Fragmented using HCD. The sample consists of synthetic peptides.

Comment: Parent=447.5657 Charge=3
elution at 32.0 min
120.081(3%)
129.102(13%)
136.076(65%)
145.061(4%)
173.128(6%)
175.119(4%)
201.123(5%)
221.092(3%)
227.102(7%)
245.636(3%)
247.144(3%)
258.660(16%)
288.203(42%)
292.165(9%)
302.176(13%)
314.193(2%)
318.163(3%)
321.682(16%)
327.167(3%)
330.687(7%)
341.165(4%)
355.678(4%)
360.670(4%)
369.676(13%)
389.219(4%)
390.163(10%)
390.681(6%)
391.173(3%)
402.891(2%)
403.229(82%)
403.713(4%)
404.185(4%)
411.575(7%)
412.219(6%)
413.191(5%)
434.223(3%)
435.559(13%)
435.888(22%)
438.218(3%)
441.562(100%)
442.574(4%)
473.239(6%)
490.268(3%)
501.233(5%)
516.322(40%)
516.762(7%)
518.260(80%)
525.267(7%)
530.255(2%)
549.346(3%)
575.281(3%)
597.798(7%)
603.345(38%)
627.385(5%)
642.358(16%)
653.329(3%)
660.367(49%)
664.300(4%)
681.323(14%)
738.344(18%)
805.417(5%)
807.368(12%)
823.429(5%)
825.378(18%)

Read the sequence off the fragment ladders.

Since the precursor at m/z 447.5657 has charge 3+, its neutral mass is 1339.675 Da.

From a start of water plus a proton (19.018), the y ions read from the C-terminal end:
y1 175.119: +156.101 = R
y2 288.203: +113.084 = L/I
y3 403.229: +115.026 = D
y5 603.345: +200.116 = a gap that fits L/I + S, or T + V (order open)
y6 660.367: +57.022 = G
y7 823.429: +163.062 = Y
Between the last y ion and the whole peptide (MH+): 517.25 = a stretch that the mass alone does not identify

The b ions, taken from the N-terminus, build up from a proton (1.007):
b2 292.165: +291.158 = a gap that fits K + Y (order open)
b3 389.219: +97.054 = P
b4 518.260: +129.041 = E
b5 681.323: +163.063 = Y
b6 738.344: +57.021 = G
b7 825.378: +87.034 = S

From b 825.378, y 403.229 and the neutral mass: 113.08 = L/I

These singly charged ions give only part of the sequence: [291.158]PEYGSLDLR. L = Leu or Ile.

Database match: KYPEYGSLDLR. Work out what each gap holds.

291.158 Da is KY, whose residues add up to 291.158.
Peptide mass: 1339.677 Da (calculated).

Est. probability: 99%
Identified fragments: immonium Y (136.076) | int GS (145.061) | int SL-CO (173.128) | y_1 (175.119) | int SL (201.123) | int YG (221.092) | int PE (227.102) | y_4^2 (258.660) | y_2 (288.203) | b_2 (292.165) | y_5^2 (302.176) | y_8^3 (318.163) | y_6-H2O^2 (321.682) | y_6^2 (330.687) | b_5^2 (341.165) | b_6-H2O^2 (360.670) | b_6^2 (369.676) | b_3 (389.219) | int YPE (390.163) | y_3 (403.229) | b_7-H2O^2 (404.185) | y_7^2 (412.219) | b_7^2 (413.191) | prec-H2O^3 (441.562) | a_4 (490.268) | b_4-NH3 (501.233) | b_4 (518.260) | y_9^2 (525.267) | b_10-NH3^2 (575.281) | y_10-H2O^2 (597.798) | y_5 (603.345) | y_6-H2O (642.358) | a_5 (653.329) | y_6 (660.367) | b_5-NH3 (664.300) | b_5 (681.323) | b_6 (738.344) | y_7-H2O (805.417) | b_7-H2O (807.368) | y_7 (823.429) | b_7 (825.378)